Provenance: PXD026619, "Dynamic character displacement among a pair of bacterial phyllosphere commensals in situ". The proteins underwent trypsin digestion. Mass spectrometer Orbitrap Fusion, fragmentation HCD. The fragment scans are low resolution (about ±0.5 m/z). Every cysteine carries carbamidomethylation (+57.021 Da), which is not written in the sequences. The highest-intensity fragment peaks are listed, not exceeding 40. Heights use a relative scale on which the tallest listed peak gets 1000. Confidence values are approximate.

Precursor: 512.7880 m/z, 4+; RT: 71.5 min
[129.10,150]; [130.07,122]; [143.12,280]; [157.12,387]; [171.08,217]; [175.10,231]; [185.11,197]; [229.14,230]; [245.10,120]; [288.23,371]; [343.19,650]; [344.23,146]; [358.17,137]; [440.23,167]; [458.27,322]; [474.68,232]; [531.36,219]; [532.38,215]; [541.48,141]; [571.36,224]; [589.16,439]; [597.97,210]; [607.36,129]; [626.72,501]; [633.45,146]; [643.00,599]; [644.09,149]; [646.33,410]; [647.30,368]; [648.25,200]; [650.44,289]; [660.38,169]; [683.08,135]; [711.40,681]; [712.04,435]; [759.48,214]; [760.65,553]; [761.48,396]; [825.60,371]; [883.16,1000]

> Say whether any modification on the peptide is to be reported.
No, there is none to report.

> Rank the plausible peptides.
VAIDEVHARPYLLIDAPR (0.99)

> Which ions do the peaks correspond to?
y15 2+ (883.16), y12 2+ (711.40), y3 (343.19), y11 2+ (643.00), b11 2+ or y16 3+ (626.72), y15 3+ (589.16), y1-H2O (157.12), y14 2+ (825.60), y4 (458.27), y17 3+ (650.44), a2 (143.12), y12 3+ (474.68), y1 (175.10), y5 (571.36), b2 (171.08), y4-H2O (440.23), b12 2+ (683.08), y10 2+ (607.36)